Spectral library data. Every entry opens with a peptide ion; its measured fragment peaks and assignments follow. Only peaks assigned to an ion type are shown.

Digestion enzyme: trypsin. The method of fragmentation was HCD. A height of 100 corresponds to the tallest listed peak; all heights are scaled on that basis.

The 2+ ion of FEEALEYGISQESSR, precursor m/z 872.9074
175.120 14 y1
201.087 14 int. EA
249.124 42 a2
259.092 11 int. EE
277.120 56 b2
314.171 8 int. EAL
330.130 18 int. EEA
349.182 14 y3
406.161 35 b3
443.213 8 int. EEAL
477.202 23 b4
606.285 9 y5
693.314 40 y6
863.421 100 y8
1026.484 95 y9
1137.528 8 y10-H2O
1155.529 89 y10
1268.610 48 y11
1339.649 24 y12
Confidence: 0.99

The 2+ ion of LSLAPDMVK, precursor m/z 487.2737
129.102 60 y1-H2O
130.086 15 y1-NH3
147.113 27 y1
173.129 73 a2
183.114 10 b2-H2O
201.124 49 b2
246.182 4 y2
295.155 14 y5(2+)
296.197 20 b3-H2O
344.131 30 int. PDM
377.224 18 y3
492.252 7 y4
589.303 100 y5
660.341 55 y6
773.427 43 y7
860.459 56 y8
Confidence: 0.99

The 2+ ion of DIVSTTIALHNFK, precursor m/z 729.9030
187.109 11 int. VS
187.144 4 int. TI-CO
201.124 100 a2
215.139 5 int. TI
229.119 79 b2
252.109 5 int. HN
294.180 4 y2
328.188 12 b3
408.226 10 y3
528.261 6 y4-NH3
545.284 21 y4
658.370 10 y5
842.497 11 y7
943.534 17 y8
1044.584 18 y9
1114.598 4 y10-NH3
1131.619 34 y10
1230.671 14 y11
Confidence: 0.99

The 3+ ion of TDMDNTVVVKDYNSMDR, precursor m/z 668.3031
175.119 43 y1
189.088 76 a2
216.099 22 int. NT
217.082 100 b2
244.130 20 int. KD
273.119 18 y2-NH3
330.109 18 b3-H2O
331.125 22 int. DNT
564.260 39 y9(2+)
613.800 19 y10(2+)
705.330 19 y12-NH3(2+)
770.871 20 y13(2+)
785.328 47 y6
828.388 32 y14(2+)
900.363 78 y7
1028.447 86 y8
1127.504 83 y9
1226.589 76 y10
1325.656 33 y11
Confidence: 0.99